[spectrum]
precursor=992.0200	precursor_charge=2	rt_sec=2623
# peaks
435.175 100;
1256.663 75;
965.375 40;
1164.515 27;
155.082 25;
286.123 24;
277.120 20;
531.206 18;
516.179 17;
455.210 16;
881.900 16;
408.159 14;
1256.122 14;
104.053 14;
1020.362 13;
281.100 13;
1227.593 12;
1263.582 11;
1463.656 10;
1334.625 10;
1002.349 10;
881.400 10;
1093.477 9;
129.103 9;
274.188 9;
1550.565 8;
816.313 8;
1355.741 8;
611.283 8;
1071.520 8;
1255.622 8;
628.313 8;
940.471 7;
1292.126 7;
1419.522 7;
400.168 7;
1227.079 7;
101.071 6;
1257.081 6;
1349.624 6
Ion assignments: 101.071 a2, 274.188 y2, 611.283 b7-NH3, 628.313 b7, 1256.663 y11, 1355.741 y12
Possible peptides: {"AGSAVNQVPDLATAWLDVR": "possible, 60%", "anything else": "possible, 40%"}
Neutral mass: 1982.025 Da
Probably mixed in: FEMIEAVAEEDEALMEK, 2+, precursor 992.46. Ions: 277.120 b2, 408.159 b3, 1093.477 y9, 1164.515 y10, 1263.582 y11, 1463.656 y13

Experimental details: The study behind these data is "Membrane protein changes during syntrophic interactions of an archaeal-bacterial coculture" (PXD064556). Species in the dataset: Nitratidesulfovibrio vulgaris str. Hildenborough and Methanococcus maripaludis S2. Sample details: material: whole cells; medium: CCMA medium, anaerobic, 37 °C; time: stationary phase. Digested with trypsin. Mass spectrometer: Orbitrap Exploris 480. Fragmentation method: HCD.